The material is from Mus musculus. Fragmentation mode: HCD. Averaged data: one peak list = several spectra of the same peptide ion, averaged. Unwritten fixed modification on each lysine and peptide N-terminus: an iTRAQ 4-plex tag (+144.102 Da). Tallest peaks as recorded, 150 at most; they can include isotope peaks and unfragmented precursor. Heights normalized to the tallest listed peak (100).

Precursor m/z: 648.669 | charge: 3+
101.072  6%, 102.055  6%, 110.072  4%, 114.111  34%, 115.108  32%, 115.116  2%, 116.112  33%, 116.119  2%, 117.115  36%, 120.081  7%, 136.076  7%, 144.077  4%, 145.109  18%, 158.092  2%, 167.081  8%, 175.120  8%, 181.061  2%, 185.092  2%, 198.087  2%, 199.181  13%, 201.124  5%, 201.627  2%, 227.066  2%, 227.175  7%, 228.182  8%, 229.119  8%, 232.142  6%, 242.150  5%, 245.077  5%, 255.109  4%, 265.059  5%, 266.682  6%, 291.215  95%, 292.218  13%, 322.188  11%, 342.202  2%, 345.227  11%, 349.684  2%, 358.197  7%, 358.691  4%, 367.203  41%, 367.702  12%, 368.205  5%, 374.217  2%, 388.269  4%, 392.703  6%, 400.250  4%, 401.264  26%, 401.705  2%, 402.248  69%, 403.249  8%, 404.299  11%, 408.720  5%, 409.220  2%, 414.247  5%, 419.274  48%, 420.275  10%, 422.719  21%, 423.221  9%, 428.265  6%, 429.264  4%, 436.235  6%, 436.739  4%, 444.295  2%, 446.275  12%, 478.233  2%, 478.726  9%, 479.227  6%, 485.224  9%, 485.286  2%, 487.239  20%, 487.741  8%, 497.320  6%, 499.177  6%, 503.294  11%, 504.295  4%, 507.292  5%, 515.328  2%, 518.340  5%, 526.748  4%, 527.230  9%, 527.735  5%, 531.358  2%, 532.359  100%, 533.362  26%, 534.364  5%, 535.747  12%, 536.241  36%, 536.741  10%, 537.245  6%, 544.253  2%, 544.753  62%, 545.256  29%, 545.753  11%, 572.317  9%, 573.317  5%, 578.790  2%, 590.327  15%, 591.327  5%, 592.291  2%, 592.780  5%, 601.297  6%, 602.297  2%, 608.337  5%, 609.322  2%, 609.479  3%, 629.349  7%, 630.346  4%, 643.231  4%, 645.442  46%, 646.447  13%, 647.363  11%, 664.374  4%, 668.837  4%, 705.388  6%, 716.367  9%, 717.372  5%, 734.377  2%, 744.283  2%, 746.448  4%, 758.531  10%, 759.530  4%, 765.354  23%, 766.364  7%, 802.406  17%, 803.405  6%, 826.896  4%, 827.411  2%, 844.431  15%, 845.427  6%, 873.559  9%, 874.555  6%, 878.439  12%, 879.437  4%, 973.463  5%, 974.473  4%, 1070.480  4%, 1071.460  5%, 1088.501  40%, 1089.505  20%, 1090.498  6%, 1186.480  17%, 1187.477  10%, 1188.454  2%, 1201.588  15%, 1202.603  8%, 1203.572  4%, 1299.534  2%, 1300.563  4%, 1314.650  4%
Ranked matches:
- SLTGSGS(+79.97)QEDLLLQK (strong)
Modified residues: phosphorylation on S7
Calculated mass: 1942.9856 Da
Protein match: CDK5 regulatory subunit-associated protein 2 (Cdk5rap2, Q8K389)
Residues: 479-493
Species: Mus musculus
Order taken from the database: G6-E9
Matched peaks:
y3	532.359
y1	291.215
y2-NH3	402.248
y2	419.274
y4	645.442
b10-H3PO4	1088.501
tag reporter	117.115
tag reporter	114.111
tag reporter	116.112
tag reporter	115.108
y2-H2O	401.264
y3 isotope	533.362
b10-H3PO4 isotope	1089.505
intact tag	145.109
b10	1186.480
b5	590.327
b11-H3PO4	1201.588
b8-H3PO4	844.431
int. LL-CO	199.181
y4 isotope	646.447
y1 isotope	292.218
b3	446.275
b2	345.227
b4	503.294
y5	758.531
y2 isotope	420.275
b10 isotope	1187.477
b5-H2O	572.317
b7-H3PO4	716.367
y6	873.559
y2-NH3 isotope	403.249
b11-H3PO4 isotope	1202.603
int. DL	229.119
b6-H2O	629.349
int. LL	227.175
y3++	266.682
y6 isotope	874.555
immonium E	102.055
b3-H2O	428.265
immonium Q	101.072
b10-H3PO4 2nd isotope	1090.498
b1	232.142
b8-H3PO4 isotope	845.427
b9-H3PO4	973.463
int. DL-CO	201.124
y3 2nd isotope	534.364
int. LQ	242.150
b9	1071.460
b5 isotope	591.327
int. ED	245.077
b5-H2O isotope	573.317
b7-H3PO4 isotope	717.372
b12-H3PO4	1314.650
b4 isotope	504.295
y5 isotope	759.530
y10-H2O++	668.837
b6-H2O isotope	630.346
b3-H2O isotope	429.264
b9-H3PO4 isotope	974.473
int. ED-H2O	227.066
y3-NH3	515.328
b4-H2O	485.286
tag reporter	115.116
tag reporter	116.119
int. DLL	342.202